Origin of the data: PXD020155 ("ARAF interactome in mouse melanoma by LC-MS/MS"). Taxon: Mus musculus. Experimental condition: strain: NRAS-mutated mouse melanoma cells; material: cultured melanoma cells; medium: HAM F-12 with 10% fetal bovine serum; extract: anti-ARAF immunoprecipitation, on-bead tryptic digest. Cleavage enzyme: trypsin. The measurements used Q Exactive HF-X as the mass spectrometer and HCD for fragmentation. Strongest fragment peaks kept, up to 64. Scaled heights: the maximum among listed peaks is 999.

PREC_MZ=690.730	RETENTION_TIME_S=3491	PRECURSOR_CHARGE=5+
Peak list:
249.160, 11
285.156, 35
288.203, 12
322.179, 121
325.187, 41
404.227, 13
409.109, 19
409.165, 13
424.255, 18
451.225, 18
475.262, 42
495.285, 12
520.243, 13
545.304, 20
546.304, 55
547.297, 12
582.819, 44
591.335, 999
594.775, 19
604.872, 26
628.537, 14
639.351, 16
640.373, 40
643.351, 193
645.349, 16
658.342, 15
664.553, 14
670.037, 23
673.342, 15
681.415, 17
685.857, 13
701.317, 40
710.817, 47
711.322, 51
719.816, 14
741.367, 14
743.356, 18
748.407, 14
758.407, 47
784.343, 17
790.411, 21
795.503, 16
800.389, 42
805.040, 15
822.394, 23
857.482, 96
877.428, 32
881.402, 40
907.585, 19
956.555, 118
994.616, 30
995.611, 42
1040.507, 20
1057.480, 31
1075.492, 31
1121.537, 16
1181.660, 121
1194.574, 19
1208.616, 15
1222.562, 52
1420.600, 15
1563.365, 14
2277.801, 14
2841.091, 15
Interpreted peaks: y3 +TQR 404.227, y4 +A 475.262, y5 +A 546.304, y6 +P 643.351, y6^2+ 322.179, y7 +F 790.411, y9 +YS 1040.507, y11 +PA 1208.616, y20^3+ 743.356, y30^3+ 1121.537, b6 701.317, b7 +V 800.389, b8^2+ +T 451.225, b10 +SS 1075.492, b11 +F 1222.562, b10-18 1057.480, a11 1194.574
Potential peptides:
1. SENRVDVTSSFPMTETVHHSPAYSFPAATQR 90%
Formula: C149H225N43O50S
Bond coverage: 13 of 30
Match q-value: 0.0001
Precursor neutral mass: 3448.614 Da
Probable co-eluting peptide: TVPQVVNVQELR/2 at m/z 691.39, with y2 288.203, y4 545.304, y7 857.482, y8 956.555, y10 1181.660